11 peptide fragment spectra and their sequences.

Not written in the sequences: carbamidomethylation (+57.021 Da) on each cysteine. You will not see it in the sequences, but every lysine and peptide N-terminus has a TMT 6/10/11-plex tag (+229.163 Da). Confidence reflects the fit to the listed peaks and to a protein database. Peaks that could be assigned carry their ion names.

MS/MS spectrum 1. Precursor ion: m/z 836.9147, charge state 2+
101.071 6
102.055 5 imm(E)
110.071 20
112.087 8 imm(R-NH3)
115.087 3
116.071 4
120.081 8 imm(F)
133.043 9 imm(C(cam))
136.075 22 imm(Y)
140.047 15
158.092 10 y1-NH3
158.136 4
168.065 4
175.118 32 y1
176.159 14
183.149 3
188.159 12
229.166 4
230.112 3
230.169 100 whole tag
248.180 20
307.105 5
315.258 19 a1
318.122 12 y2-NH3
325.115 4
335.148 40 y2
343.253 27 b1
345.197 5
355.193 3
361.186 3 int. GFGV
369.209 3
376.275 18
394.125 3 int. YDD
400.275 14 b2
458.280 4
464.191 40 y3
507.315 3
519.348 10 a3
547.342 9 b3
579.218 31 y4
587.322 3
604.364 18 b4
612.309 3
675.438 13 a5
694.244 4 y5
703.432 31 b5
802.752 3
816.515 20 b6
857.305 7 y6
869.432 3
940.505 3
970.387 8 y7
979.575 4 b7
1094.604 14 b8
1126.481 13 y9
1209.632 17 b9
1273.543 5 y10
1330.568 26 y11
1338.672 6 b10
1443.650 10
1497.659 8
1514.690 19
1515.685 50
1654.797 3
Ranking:
  LGFGVIYDDECR (prob. 99%)

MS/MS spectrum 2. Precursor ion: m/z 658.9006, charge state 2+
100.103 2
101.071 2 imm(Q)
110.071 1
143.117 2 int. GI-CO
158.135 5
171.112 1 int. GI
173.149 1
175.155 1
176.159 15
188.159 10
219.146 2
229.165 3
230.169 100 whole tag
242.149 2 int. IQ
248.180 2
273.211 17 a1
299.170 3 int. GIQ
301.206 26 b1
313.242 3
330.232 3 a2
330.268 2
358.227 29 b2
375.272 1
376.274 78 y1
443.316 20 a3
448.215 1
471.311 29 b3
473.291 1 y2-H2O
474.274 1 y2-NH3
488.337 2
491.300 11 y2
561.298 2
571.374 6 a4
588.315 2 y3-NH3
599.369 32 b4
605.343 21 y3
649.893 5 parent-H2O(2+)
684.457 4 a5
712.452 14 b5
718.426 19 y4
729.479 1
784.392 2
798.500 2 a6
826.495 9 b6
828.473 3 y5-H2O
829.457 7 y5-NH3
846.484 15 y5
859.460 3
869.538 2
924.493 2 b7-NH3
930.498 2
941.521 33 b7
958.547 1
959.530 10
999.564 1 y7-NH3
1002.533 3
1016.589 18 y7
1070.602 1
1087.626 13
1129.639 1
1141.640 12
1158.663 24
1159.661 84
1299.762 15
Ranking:
  AGIQLNDK (prob. 99%)

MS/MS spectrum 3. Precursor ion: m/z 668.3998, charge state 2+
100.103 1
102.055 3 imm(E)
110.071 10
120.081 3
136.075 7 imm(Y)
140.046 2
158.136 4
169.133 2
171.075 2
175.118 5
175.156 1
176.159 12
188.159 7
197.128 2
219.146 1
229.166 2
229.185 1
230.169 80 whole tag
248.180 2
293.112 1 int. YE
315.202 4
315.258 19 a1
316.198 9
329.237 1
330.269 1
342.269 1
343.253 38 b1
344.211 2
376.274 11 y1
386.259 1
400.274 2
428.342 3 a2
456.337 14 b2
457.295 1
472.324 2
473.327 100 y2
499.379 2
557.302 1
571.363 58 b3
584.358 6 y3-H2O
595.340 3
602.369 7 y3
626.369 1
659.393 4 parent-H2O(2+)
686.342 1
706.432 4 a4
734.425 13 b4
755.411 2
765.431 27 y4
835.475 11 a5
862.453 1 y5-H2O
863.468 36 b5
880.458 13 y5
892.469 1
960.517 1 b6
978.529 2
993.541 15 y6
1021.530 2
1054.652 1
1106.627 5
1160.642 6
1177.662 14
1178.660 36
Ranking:
  LLDYEPK (prob. 99%)

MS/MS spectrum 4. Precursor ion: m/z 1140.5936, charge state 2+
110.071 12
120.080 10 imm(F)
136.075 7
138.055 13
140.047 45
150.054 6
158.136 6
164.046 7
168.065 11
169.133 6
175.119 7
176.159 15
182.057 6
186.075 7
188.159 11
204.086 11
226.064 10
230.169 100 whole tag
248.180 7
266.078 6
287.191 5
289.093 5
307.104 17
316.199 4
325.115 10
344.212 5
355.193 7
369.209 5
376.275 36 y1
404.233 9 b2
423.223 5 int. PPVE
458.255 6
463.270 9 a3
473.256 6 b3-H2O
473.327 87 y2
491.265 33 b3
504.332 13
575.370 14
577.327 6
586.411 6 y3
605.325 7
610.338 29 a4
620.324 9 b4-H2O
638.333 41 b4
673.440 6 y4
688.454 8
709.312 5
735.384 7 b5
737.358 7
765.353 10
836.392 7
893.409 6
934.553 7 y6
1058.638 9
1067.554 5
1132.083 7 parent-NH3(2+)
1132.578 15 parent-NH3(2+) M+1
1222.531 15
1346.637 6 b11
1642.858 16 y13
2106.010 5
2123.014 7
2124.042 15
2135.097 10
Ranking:
  SSSFPPVENGDFNSLPK (prob. 99%)

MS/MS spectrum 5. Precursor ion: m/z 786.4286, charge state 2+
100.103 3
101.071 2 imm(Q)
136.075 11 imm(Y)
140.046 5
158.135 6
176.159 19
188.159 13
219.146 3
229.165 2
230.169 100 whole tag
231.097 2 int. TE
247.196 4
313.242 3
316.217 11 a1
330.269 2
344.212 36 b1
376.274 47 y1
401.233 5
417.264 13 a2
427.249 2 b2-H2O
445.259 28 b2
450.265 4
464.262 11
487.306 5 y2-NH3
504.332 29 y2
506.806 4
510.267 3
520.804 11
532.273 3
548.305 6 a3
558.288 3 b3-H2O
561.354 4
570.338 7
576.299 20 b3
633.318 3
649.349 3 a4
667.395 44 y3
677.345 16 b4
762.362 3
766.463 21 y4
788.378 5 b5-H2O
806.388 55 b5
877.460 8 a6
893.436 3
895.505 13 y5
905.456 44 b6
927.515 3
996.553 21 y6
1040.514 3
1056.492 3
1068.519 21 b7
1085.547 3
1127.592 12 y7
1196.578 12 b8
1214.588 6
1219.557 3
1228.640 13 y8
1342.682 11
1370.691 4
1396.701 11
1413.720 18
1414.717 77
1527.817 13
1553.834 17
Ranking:
  NTMTEVYQK (prob. 99%)

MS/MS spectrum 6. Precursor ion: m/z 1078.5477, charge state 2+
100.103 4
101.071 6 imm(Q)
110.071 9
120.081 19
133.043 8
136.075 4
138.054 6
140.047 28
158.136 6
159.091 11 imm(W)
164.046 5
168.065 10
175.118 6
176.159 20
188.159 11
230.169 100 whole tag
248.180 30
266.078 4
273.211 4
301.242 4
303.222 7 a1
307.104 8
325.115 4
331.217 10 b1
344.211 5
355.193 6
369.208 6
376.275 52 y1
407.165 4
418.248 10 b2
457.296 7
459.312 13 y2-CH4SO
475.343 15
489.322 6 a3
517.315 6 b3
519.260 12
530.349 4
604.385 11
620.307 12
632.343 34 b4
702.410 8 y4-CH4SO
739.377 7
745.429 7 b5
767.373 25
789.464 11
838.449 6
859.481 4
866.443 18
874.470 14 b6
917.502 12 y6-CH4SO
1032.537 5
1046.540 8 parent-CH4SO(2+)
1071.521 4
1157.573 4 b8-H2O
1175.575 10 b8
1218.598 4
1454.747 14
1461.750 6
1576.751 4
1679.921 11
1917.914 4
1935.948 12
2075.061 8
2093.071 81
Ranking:
  TSVDLEWDSQGWM(ox)K (prob. 90%)

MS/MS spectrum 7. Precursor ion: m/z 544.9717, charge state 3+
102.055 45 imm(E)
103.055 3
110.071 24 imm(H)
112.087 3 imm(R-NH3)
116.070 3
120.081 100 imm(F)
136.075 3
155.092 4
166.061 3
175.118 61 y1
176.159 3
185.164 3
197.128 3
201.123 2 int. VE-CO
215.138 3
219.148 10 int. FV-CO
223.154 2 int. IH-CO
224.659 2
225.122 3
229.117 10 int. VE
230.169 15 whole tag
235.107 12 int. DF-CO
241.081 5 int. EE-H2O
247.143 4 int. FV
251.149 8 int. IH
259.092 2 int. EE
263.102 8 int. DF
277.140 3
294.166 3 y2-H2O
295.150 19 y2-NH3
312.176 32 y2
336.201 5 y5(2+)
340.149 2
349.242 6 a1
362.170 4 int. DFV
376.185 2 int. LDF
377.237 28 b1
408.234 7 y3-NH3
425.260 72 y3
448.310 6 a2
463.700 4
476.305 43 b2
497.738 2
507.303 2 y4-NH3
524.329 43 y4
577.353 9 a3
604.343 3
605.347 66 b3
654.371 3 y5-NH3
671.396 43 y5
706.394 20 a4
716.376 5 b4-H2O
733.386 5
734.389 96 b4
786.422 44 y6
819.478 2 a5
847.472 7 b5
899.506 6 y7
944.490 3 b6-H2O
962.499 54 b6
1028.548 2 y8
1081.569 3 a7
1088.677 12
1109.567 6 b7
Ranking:
  FVEELDFVIHR (prob. 99%)

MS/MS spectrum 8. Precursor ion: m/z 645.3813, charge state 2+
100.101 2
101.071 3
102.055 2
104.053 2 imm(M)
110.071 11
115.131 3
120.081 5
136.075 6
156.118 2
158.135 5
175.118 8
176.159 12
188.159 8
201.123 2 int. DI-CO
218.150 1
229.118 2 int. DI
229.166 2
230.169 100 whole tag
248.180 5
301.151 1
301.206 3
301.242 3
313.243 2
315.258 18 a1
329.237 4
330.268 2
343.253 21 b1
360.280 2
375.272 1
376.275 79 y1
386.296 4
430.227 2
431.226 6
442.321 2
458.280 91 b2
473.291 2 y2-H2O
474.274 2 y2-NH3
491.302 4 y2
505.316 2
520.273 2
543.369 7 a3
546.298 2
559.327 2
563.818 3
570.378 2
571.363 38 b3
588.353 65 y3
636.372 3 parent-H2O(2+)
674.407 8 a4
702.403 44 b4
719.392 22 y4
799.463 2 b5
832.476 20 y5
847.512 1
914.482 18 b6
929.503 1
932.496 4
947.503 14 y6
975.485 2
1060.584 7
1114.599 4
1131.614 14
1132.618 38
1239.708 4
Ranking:
  LDIMPDK (prob. 99%)

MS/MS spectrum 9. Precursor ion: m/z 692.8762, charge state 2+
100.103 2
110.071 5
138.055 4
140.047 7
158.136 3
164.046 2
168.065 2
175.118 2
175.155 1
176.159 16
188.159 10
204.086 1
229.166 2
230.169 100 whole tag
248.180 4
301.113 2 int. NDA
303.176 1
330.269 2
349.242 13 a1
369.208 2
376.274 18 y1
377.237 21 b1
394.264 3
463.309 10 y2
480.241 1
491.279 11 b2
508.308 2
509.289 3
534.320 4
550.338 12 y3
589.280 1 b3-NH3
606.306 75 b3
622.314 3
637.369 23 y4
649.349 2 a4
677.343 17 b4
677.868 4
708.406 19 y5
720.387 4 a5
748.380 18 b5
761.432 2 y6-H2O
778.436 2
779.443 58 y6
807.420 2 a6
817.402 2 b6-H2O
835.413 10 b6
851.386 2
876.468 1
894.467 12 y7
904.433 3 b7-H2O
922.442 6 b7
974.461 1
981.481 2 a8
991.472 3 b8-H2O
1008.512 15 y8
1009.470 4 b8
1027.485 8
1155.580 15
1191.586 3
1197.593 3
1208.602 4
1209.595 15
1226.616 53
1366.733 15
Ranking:
  FNDAASSSK (prob. 99%)

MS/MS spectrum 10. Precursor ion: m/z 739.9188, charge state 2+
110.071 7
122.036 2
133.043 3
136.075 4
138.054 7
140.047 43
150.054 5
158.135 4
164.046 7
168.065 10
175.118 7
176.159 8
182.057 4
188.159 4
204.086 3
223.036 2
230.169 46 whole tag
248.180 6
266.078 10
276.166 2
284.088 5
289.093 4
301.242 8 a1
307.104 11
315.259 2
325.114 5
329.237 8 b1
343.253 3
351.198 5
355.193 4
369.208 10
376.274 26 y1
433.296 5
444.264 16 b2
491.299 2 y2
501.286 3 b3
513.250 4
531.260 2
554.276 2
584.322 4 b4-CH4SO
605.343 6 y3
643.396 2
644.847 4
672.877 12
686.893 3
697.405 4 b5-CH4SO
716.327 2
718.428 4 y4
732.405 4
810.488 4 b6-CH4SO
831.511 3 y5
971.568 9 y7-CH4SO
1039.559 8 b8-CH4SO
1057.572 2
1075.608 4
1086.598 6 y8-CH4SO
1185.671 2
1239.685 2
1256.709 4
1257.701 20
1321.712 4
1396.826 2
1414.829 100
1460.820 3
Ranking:
  VDGM(ox)LLNDK (prob. 90%)

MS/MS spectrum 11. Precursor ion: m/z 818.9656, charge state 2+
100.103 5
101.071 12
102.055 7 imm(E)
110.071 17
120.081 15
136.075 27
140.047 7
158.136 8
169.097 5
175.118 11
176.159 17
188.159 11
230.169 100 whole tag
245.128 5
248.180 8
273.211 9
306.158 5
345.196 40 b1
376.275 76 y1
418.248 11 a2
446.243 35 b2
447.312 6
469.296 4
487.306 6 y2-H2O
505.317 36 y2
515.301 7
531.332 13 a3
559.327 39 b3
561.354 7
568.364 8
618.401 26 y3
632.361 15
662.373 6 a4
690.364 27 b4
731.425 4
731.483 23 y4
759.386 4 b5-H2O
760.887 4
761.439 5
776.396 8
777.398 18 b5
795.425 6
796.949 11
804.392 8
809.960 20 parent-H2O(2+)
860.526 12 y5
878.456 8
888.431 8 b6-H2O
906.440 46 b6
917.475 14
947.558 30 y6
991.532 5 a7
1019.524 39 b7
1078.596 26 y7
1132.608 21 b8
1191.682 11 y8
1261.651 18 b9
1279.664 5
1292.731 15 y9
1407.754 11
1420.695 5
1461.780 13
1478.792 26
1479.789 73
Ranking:
  DTLMSELLEK (prob. 99%)

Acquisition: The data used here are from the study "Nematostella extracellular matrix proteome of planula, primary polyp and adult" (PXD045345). Species sampled: Nematostella vectensis. The proteins were cleaved with trypsin. MS instrument: Q Exactive.